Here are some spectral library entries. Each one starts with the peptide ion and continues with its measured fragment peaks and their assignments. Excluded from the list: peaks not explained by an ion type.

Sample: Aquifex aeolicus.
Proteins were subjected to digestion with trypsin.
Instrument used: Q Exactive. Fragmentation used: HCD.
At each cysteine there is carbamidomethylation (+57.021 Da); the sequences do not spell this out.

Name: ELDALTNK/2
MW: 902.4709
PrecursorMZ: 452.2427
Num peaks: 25
157.133 8 internal-AL-CO
159.077 14 internal-DA-CO
185.129 5 internal-AL
187.071 14 internal-DA
201.124 8 internal-LD-CO
215.139 100 a2
216.098 4 internal-TN
225.123 51 b2-H2O
229.119 7 internal-LD
244.130 13 y2-NH3
261.155 50 y2
300.155 14 internal-LDA
340.150 59 b3-H2O
344.197 9 y3-H2O
345.178 9 y3-NH3
362.203 85 y3
401.203 10 internal-DALT
411.187 25 b4-H2O
457.277 9 y4-H2O
475.287 59 y4
528.310 4 y5-H2O
546.325 47 y5
643.334 16 b6
644.326 4 y6-NH3
774.433 7 y7
Probability correct: 0.99